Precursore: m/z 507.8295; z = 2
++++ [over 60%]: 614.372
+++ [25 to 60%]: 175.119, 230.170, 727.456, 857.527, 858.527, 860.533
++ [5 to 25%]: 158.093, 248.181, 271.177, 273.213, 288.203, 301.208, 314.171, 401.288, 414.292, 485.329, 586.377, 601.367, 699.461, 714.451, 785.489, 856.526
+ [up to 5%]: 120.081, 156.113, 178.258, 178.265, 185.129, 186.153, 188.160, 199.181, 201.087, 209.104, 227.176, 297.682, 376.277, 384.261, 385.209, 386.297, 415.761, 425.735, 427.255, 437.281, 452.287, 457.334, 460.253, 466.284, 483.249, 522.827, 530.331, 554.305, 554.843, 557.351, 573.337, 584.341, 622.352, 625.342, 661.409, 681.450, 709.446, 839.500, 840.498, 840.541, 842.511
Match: (tmt)-AIAELIR
Certainty: 90%
Could also be: (tmt)-ALAELLR, probability 5%
Leucine and isoleucine cannot be told apart here.
Modified residues: a TMT 6/10/11-plex tag on the N-terminus
Theoretical neutral mass: 1013.6436 Da
Mass error: +0.8 ppm
Bonds covered: 6 of 6
Precursor neutral mass: 1013.644 Da
Residues whose order the peaks leave open: none
Fragment matches, taking the likeliest candidate: y1 +R at 175.12; y2 +I at 288.20; y3 +L at 401.29; y4 +E at 530.33; y5 +A at 601.37; y6 +I at 714.45; b1 +(tmt)-A at 301.21; b2 +I at 414.29; b3 +A at 485.33; b4 +E at 614.37; b5 +L at 727.46; b6 +I at 840.54; y1-NH3 at 158.09; y2-NH3 at 271.18; y3-NH3 at 384.26; y5-NH3 at 584.34; b5-H2O at 709.45; a1 at 273.21; a2 at 386.30; a3 at 457.33; a4 at 586.38; a5 at 699.46; int(IA) at 185.13; int(LI-CO) at 199.18; int(AE) at 201.09; int(LI) at 227.18; int(IAE) at 314.17; int(IAEL) at 427.26; whole tag at 230.17

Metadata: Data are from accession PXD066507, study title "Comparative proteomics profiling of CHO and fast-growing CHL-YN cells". Biological source: Cricetulus griseus. Experimental condition: tmt channels: CHO-K1-IgG cells, CHL-YN-IgG cells, lung tissue (triplicates); fraction: 12. Proteolysis: trypsin. Measured on Orbitrap Fusion Lumos (HCD).